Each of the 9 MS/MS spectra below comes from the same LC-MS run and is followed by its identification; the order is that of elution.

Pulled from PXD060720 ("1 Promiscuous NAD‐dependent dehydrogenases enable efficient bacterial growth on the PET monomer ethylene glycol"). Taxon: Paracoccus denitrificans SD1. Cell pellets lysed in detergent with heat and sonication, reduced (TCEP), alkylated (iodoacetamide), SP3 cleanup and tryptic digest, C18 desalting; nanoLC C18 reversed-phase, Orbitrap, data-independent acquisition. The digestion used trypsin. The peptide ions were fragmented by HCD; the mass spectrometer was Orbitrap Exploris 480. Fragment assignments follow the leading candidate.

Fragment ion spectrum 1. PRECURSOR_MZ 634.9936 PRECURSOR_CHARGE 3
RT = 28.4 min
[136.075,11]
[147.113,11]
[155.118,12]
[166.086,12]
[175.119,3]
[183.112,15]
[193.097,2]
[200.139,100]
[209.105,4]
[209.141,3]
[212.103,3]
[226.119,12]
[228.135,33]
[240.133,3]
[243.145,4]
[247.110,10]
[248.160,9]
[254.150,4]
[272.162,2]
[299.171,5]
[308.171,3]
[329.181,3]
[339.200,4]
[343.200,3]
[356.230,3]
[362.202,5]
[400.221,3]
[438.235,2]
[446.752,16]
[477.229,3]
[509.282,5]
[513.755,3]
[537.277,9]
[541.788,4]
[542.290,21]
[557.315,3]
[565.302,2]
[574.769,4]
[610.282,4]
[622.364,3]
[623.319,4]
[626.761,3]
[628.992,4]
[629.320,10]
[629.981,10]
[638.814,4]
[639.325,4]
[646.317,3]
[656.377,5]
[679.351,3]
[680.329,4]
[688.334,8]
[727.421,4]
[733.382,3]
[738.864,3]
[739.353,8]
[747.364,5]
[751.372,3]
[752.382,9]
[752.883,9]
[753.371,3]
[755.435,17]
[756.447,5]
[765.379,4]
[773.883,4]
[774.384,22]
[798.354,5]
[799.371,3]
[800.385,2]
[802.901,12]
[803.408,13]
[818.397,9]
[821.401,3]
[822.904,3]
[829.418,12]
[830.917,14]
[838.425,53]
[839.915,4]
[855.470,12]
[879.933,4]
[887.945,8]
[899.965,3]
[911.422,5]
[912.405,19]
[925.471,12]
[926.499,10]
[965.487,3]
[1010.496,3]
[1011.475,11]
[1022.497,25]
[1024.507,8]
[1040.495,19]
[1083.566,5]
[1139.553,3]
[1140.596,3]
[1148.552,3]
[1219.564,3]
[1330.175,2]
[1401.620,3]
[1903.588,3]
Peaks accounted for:
228.135 int(GVA)
774.384 y15^2
912.405 y8
755.435 b8
446.752 b9^2
830.917 y16^2
226.119 b2-17
147.113 y1
1011.475 y9
629.320 precursor-17^3
248.160 y2
887.945 y17^2
688.334 y13^2
299.171 int(NIA)
362.202 y3
798.354 y7
610.282 y11^2
243.145 b2
628.992 precursor-18^3
574.769 y10^2
339.200 b3-17
765.379 y15-18^2
343.200 int(IATG)
1219.564 y11
477.229 y4
738.864 y14^2
400.221 int(NIAT)
356.230 b3
329.181 int(ATGV)
308.171 int(VAH)
438.235 b9-17^2
Best match: KNIATGVAHVNSSFN(+0.98)NTK
P(correct): 90%
Runners-up: none
Theoretical neutral mass: 1901.9595 Da
Organism: Paracoccus denitrificans
Order not shown by the fragments: G6-V7, S12-F14

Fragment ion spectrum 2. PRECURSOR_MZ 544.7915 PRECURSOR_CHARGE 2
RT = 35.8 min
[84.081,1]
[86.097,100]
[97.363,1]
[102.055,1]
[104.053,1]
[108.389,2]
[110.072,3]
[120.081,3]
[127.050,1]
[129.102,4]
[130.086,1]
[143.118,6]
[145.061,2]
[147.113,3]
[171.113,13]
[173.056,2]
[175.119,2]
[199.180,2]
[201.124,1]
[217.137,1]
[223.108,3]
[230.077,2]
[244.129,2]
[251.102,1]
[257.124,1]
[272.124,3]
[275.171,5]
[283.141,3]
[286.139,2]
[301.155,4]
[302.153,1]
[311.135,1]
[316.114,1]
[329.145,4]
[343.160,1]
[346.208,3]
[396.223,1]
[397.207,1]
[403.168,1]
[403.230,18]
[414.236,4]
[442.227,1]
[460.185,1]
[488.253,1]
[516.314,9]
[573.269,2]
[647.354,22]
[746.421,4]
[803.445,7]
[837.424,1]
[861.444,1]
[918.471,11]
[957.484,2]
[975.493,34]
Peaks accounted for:
86.097 imm(L/I)
975.493 y11
647.354 y7
403.230 y5
171.113 b2
918.471 y10
516.314 y6
803.445 y9
143.118 a2
275.171 y3
746.421 y8
414.236 a5
129.102 y1-18
329.145 int(GN(+0.98)GV)
147.113 y1
346.208 y4
272.124 int(N(+0.98)GV)
145.061 int(GN(+0.98)-28)
173.056 int(GN(+0.98))
230.077 int(GN(+0.98)G)
286.139 b3
573.269 b6
84.081 imm(K-17)
130.086 y1-17
343.160 b4
257.124 int(GAGA)
302.153 int(MIG)
104.053 imm(M)
488.253 y11^2
201.124 y2-17
442.227 b5
Best match: IGN(+0.98)GVMIGAGAK
P(correct): 99%
Runners-up: none
Theoretical neutral mass: 1087.5696 Da
Organism: Paracoccus denitrificans
Order not shown by the fragments: G10-A11

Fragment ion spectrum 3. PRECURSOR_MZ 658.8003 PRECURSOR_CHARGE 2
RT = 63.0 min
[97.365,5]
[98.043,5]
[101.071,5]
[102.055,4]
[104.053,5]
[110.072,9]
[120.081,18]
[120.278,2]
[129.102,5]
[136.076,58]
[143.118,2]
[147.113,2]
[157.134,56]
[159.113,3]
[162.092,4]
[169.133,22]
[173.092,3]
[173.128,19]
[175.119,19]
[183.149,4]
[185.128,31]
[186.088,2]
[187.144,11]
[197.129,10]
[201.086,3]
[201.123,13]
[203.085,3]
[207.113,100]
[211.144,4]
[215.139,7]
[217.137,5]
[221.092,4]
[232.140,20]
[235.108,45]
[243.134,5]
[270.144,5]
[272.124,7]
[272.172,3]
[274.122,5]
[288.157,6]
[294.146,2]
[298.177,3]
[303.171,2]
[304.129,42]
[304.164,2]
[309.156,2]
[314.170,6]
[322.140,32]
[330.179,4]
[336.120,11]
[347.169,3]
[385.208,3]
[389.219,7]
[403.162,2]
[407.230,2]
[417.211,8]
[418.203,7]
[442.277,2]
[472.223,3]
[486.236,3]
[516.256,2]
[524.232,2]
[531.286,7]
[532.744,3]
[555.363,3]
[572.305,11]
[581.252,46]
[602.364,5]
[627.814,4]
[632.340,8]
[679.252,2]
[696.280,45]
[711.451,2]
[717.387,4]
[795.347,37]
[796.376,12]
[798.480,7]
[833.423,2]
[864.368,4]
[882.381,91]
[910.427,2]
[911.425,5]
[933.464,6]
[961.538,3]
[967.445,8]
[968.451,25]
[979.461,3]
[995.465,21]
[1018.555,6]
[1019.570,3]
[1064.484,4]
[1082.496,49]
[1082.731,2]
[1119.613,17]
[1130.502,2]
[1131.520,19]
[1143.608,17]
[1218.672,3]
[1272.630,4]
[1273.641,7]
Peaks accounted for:
207.113 a2
882.381 y8
1082.496 y10
581.252 y5
235.108 b2
696.280 y6
304.129 b3-18
795.347 y7
322.140 b3
995.465 y9
175.119 y1
173.128 int(SL-28)
120.081 imm(F)
201.123 int(SL)
417.211 b4-18
272.124 int(VN(+0.98)G)
288.157 int(SLS)
104.053 imm(M)
270.144 int(SLS-18)
864.368 y8-18
1064.484 y10-18
532.744 y10-18^2
524.232 y4
294.146 a3
679.252 y6-17
Best match: SFSLSVN(+0.98)GSMMR
P(correct): 99%
Runners-up: none
Theoretical neutral mass: 1315.5901 Da
Organism: Paracoccus denitrificans
Order not shown by the fragments: S1-F2, S9-M11

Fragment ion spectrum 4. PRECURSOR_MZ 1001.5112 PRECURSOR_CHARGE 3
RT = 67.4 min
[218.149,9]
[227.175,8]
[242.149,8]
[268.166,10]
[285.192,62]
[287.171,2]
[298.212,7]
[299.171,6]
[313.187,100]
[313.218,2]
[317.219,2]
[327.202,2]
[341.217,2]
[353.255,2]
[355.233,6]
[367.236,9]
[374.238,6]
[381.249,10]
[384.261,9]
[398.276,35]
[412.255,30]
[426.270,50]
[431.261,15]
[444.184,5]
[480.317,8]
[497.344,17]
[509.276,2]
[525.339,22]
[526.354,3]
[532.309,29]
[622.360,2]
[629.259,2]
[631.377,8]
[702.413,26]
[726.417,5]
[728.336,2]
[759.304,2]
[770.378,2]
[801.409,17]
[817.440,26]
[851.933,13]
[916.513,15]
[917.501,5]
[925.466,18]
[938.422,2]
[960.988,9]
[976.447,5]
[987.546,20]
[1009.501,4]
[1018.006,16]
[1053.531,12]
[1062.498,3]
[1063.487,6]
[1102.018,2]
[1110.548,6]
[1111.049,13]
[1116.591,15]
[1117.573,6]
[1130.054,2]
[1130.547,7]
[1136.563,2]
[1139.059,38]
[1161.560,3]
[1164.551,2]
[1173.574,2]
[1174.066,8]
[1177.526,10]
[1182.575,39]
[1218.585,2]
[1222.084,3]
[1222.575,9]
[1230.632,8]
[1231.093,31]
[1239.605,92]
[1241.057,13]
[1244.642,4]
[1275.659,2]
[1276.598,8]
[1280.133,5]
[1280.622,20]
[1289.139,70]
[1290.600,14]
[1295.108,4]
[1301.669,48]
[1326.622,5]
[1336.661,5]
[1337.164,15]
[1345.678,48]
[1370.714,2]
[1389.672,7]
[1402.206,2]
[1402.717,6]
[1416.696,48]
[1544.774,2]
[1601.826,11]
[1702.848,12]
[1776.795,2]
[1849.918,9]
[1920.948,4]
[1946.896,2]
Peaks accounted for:
313.187 b4
1239.605 y26^2
1289.139 y27^2
285.192 a4
426.270 b5
1301.669 y14
1416.696 y15
1345.678 y28^2
1182.575 y25^2
1139.059 y24^2
398.276 a5
1231.093 y26-17^2
532.309 y6
702.413 y8
817.440 y9
525.339 b6
1280.622 y27-17^2
987.546 y11
925.466 y19^2
497.344 a6
801.409 y17^2
1018.006 y21^2
431.261 y5
1337.164 y28-17^2
1116.591 y12
916.513 y10
1111.049 y23^2 M+1
851.933 y18^2
1702.848 y18
1053.531 y22^2
1601.826 y17
218.149 y2
960.988 y20^2
1849.918 y19
227.175 int(IL)
631.377 y7
1174.066 y25-17^2
298.212 int(AIL)
1130.547 y24-17^2
1110.548 y23^2
374.238 y4
1402.717 y29^2 M+1
1280.133 y27-18^2
1336.661 y28-18^2
726.417 b8
1244.642 y13
1920.948 y20
1009.501 y21-17^2
287.171 int(TGK)
1173.574 y25-18^2
622.360 b7-17
1136.563 b13-17
1130.054 y24-18^2
1402.206 y29^2
327.202 int(LVN)
317.219 y3
Best match: GAAILVNSGNANAFTGKN(+0.98)GQEAVDAVTGGVAK
P(correct): 99%
Runners-up: none
Theoretical neutral mass: 3001.5105 Da
Organism: Paracoccus denitrificans
Order not shown by the fragments: G1-A3, G16-K17, A31-K32

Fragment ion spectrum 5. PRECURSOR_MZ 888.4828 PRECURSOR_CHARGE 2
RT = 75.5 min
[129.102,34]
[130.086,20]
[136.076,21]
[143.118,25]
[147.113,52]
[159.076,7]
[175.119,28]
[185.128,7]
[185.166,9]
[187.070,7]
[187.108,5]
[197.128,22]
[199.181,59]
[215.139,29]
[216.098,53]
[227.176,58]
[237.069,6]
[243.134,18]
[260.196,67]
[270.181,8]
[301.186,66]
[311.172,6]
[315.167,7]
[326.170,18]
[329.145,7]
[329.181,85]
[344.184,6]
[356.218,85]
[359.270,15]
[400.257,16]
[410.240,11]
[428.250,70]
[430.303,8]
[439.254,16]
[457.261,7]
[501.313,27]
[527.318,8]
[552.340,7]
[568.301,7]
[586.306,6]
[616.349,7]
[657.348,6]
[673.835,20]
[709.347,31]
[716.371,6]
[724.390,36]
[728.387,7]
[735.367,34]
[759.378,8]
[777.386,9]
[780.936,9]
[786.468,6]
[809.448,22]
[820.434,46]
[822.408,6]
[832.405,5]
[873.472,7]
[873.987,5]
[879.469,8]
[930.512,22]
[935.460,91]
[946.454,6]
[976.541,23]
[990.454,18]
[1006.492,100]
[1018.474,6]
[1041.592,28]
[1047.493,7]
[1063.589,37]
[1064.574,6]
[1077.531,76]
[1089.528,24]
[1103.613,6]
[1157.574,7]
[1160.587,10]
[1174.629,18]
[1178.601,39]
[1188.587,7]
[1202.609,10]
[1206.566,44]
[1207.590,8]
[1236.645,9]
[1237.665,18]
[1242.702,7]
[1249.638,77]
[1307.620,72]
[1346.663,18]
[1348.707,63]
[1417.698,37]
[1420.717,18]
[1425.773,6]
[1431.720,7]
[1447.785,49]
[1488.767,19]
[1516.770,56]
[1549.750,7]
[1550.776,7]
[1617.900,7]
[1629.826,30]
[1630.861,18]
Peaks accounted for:
329.181 b4
1249.638 y13
428.250 b5
260.196 y2
301.186 a4
1348.707 y14
1516.770 b17
216.098 b3
147.113 y1
1447.785 y15
1178.601 y12
1417.698 b16
724.390 y15^2
735.367 b8
129.102 y1-18
1629.826 b18
1041.592 y11
809.448 y17^2
130.086 y1-17
1488.767 a17
1346.663 b15
400.257 a5
359.270 y3
410.240 b5-18
1160.587 b13
780.936 y16^2
430.303 y4
270.181 int(GIV)
527.318 b6
879.469 precursor-18^2
1617.900 y17
1047.493 b12
159.076 b2
786.468 y8
311.172 b4-18
822.408 b9
Best match: SAGIVVADSPAGLGEAVLK plus a sodium ion in place of a proton (+21.982 Da), site not determined
P(correct): 90%
Runners-up: none
Organism: Paracoccus denitrificans

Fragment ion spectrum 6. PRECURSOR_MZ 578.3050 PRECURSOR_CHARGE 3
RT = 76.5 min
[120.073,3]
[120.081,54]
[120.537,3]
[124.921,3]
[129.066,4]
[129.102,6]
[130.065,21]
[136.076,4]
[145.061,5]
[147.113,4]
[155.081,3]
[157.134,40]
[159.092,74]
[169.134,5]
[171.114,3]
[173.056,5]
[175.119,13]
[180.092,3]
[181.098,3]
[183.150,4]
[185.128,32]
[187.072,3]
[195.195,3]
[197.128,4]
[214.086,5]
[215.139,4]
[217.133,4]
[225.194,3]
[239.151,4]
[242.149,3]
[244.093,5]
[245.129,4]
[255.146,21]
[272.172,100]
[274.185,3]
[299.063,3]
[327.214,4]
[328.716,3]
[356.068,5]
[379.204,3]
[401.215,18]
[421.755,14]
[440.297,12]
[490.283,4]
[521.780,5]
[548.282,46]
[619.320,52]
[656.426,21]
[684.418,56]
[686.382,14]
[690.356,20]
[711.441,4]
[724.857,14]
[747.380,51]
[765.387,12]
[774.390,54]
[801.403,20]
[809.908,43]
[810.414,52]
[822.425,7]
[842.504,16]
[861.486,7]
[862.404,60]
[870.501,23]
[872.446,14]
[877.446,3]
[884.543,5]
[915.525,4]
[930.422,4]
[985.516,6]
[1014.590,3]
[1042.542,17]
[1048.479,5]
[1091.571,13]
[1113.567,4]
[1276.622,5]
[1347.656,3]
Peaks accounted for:
272.172 y2
159.092 imm(W)
862.404 y8
684.418 b6
120.081 imm(F)
774.390 y13^2
810.414 y14^2 M+1
619.320 y5
747.380 y7
548.282 y4
809.908 y14^2
157.134 a2
185.128 b2
870.501 b7
255.146 y2-17
656.426 a6
690.356 y6
801.403 y14-17^2
401.215 y3
1042.542 b9
842.504 a7
724.857 y12^2
175.119 y1
440.297 b4
765.387 y13-18^2
985.516 b8
244.093 int(N(+0.98)GA)
173.056 int(N(+0.98)G)
1048.479 y9
521.780 b9^2
145.061 int(N(+0.98)G-28)
217.133 int(PF-28)
245.129 int(PF)
129.066 int(GA)
327.214 int(AVR)
171.114 int(AV)
Best match: LAVRPFWN(+0.98)GAAFEPR as its M+1 isotope
P(correct): 90%
Runners-up: none
Theoretical neutral mass: 1730.8893 Da
Organism: Paracoccus denitrificans
Order not shown by the fragments: P5-F6

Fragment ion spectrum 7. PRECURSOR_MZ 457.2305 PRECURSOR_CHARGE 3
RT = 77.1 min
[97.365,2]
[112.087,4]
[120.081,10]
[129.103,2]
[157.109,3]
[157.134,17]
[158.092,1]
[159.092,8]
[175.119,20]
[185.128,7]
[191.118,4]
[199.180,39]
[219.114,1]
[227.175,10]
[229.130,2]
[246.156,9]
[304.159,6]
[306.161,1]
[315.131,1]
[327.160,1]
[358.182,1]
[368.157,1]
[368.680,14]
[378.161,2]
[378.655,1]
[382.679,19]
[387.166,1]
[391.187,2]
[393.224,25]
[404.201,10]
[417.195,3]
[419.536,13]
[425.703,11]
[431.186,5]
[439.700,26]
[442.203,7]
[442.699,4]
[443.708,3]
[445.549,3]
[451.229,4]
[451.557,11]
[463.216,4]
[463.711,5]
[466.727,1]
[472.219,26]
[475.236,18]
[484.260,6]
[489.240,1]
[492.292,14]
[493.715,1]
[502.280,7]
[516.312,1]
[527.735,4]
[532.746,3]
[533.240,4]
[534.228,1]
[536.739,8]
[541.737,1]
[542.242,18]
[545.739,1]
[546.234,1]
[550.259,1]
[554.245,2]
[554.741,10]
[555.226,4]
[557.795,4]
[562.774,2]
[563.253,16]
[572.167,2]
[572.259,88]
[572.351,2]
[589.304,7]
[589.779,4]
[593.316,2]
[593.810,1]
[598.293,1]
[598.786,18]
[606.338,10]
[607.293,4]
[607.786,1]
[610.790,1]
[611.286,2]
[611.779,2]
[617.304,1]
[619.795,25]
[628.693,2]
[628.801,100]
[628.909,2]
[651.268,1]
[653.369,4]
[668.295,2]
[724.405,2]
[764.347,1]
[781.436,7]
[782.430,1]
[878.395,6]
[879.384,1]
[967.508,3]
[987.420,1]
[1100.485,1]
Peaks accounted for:
628.801 y11^2
572.259 y10^2
199.180 a2
472.219 y8^2
393.224 y3
619.795 y11-18^2
175.119 y1
157.134 int(LA-28)
563.253 y10-18^2
492.292 y4
419.536 y11^3
451.557 precursor-17^3
606.338 y5
120.081 imm(F)
227.175 b2
246.156 y2
536.739 y9^2
589.304 y5-17
185.128 int(LA)
878.395 b8
463.711 y8-17^2
527.735 y9-18^2
451.229 precursor-18^3
191.118 int(FA-28)
112.087 imm(R-17)
463.216 y8-18^2
443.708 y7^2
157.109 y1-18
229.130 y2-17
378.161 y6-18^2
158.092 y1-17
219.114 int(FA)
387.166 y6^2
378.655 y6-17^2
764.347 b7
Best match: ILAEGLENVFAR + a calcium ion in place of two protons (+37.947 Da) (site open)
P(correct): 90%
Runners-up: none
Organism: Paracoccus denitrificans

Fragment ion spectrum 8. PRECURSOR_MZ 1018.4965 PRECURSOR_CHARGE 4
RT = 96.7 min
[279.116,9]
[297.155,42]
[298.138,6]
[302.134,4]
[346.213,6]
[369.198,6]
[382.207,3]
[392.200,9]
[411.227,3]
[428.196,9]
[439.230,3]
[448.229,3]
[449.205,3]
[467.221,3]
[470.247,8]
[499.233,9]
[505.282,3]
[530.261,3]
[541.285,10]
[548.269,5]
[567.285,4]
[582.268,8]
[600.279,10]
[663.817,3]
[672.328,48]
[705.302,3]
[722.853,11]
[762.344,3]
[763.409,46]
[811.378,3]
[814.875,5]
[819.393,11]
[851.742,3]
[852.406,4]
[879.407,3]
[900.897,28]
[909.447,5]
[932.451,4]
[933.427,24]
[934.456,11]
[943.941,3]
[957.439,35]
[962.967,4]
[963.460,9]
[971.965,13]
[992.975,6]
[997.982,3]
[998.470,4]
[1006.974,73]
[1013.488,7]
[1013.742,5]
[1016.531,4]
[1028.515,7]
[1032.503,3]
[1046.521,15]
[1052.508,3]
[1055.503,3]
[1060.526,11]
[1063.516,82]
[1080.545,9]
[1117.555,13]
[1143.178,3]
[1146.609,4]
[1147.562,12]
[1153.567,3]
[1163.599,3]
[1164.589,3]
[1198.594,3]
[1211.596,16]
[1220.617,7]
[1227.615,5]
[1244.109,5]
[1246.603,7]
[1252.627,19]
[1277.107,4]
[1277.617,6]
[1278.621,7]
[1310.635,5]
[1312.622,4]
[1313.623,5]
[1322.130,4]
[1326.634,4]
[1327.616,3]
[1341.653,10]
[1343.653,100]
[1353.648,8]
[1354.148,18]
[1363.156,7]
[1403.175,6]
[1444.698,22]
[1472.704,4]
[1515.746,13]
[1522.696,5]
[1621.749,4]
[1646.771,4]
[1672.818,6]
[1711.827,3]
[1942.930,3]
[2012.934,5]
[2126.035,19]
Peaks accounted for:
1343.653 y12
1063.516 b18^2
1006.974 b17^2
672.328 y6
297.155 int(PAQ)
957.439 b16^2
900.897 b15^2
933.427 y8
1444.698 y13
2126.035 b18
1354.148 b24-18^2
1211.596 b21^2
1046.521 y9
1515.746 y14
971.965 y18^2
1117.555 y10
1147.562 b20^2
722.853 y13^2
819.393 y7
600.279 int(PAQMAT)
541.285 y5
279.116 b2
499.233 int(PAQMA)
392.200 b3
428.196 int(PAQM)
963.460 y18-17^2
470.247 y4
1028.515 y19^2
1363.156 b24^2
1013.488 precursor-17^4
1220.617 y23^2
1246.603 y11
1277.617 b22^2 M+1
298.138 int(PEA)
369.198 y3
1403.175 b25-17^2
2012.934 b17
814.875 b13^2
1013.742 precursor-17^4 M+1
962.967 y18-18^2
1646.771 y15
998.470 b17-17^2
1326.634 y12-17
1277.107 b22^2
1312.622 b23^2
879.407 y16-17^2
851.742 b22^3
505.282 b4
1942.930 y18
997.982 b17-18^2
411.227 int(PEAI)
663.817 y12-17^2
467.221 y8^2
Best match: MFILVDHEDRENEGDLVIPAQMATPEAINFMATHGR as its M+3 isotope
P(correct): 99%
Runners-up: none
Theoretical neutral mass: 4066.9339 Da
Organism: Paracoccus denitrificans
Order not shown by the fragments: M1-F2, V5-E13, G14-D15, P19-A20, H34-R36

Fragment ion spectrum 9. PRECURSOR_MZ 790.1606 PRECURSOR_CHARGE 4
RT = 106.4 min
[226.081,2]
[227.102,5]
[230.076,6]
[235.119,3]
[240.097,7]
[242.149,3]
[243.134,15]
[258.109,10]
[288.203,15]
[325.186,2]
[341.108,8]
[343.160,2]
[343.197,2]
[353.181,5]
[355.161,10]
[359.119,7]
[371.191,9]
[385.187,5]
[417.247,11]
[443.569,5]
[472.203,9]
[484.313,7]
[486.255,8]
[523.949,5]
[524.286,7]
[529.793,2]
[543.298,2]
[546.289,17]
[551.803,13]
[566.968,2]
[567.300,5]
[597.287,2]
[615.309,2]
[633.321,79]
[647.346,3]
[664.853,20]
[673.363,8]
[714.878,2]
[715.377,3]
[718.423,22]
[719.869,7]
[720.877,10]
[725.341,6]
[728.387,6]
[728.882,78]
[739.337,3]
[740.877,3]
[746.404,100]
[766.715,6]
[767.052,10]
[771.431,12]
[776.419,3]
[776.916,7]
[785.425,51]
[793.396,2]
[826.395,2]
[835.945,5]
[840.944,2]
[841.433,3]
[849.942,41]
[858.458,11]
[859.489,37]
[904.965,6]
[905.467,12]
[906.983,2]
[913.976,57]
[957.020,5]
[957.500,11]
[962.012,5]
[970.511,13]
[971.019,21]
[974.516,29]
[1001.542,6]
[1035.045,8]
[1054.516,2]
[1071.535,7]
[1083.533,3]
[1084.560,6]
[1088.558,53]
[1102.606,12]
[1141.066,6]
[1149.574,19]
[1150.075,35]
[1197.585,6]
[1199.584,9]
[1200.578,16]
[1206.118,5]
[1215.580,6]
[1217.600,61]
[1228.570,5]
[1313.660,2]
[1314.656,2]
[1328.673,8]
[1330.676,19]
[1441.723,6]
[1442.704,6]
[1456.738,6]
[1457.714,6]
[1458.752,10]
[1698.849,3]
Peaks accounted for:
746.404 y6
633.321 y5
728.882 b12^2
1217.600 y10
913.976 b15^2
1088.558 y9
785.425 b13^2
849.942 b14^2
859.489 y7
1150.075 b19^2 M+1
974.516 y8
718.423 b6
971.019 b16^2 M+1
664.853 b11^2
1149.574 b19^2
1330.676 y11
546.289 y4
1200.578 y10-17
288.203 y2
243.134 int(IE)
970.511 b16^2
551.803 b9^2
905.467 b15-17^2
1102.606 b9
417.247 y3
957.500 y8-17
355.161 int(PEQ)
258.109 int(EQ)
1458.752 y12
767.052 b19^3 M+1
720.877 y12-18^2
371.191 int(EQL)
472.203 int(IEND)
1199.584 y10-18
1035.045 b17^2
341.108 int(END-18)
486.255 b12^3
524.286 b13^3 M+1
240.097 int(EQ-18)
359.119 int(END)
719.869 b12-18^2
776.916 b13-17^2
1071.535 y9-17
484.313 b4
904.965 b15-18^2
766.715 b19^3
230.076 int(ND)
725.341 int(PEQLEQ)
1441.723 y12-17
1141.066 b19-17^2
1206.118 b20^2
523.949 b13^3
353.181 int(EQL-18)
962.012 b16-17^2
227.102 int(PE)
385.187 int(PWT)
567.300 b14^3 M+1
443.569 b11^3
841.433 b14-17^2
242.149 int(QL)
235.119 int(PH)
739.337 int(PWTPEQ)
776.419 b13-18^2
647.346 b16^3
1314.656 y11-17 M+1
840.944 b14-18^2
566.968 b14^3
597.287 int(PEQLE)
1313.660 y11-17
343.160 int(NDI)
615.309 y5-18
543.298 b9-17^2
Best match: KIELPHPWTPEQLEQIENDILSEEIR as its M+1 isotope
P(correct): 99%
Runners-up: none
Theoretical neutral mass: 3155.6139 Da
Organism: Paracoccus denitrificans
Order not shown by the fragments: K1-L4, P5-H6, P7-T9, P10-E11, I25-R26